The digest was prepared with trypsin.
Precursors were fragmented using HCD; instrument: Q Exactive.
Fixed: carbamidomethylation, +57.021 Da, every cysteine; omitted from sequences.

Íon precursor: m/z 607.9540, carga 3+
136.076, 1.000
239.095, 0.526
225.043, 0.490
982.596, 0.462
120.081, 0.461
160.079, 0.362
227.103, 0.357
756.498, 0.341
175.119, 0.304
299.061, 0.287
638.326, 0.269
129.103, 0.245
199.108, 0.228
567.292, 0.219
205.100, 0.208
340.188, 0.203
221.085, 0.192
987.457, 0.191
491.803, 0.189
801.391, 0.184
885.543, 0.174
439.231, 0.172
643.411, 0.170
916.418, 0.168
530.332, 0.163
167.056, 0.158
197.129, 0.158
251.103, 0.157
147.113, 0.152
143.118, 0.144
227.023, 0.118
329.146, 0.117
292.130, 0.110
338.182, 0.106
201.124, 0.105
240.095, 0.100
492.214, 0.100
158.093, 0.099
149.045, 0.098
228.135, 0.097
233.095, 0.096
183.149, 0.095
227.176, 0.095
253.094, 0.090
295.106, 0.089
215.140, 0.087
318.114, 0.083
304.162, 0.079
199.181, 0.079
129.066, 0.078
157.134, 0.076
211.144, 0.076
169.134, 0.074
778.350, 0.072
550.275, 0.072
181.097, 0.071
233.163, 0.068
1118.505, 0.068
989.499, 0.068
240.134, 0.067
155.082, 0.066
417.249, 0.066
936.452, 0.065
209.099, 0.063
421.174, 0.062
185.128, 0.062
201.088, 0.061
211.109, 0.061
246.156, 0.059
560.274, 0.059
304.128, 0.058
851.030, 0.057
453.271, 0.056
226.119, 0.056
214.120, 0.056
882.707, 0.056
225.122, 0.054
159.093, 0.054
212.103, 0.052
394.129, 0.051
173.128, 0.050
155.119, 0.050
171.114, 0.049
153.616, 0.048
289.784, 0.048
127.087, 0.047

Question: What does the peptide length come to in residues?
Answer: It has 15 residues.

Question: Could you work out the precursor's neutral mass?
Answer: Mass (neutral) 1820.840 Da, computed as (m/z − 1.00728) × 3.

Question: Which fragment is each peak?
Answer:
175.119	y1
338.182	y2
439.231	y3
567.292	y4
638.326	y5
801.391	y6
916.418	y7
987.457	y8
1118.505	y9
292.130	b2
421.174	b3
158.093	y1-NH3
318.114	MAD internal
136.076	imm(Y)

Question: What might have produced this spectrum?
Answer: YQEGLIMADYAQTYR, near certain, 99%

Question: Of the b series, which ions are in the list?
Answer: b2 and b3.

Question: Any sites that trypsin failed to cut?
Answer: No site was missed.

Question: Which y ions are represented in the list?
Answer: y1, y2, y3, y4, y5, y6, y7, y8 and y9.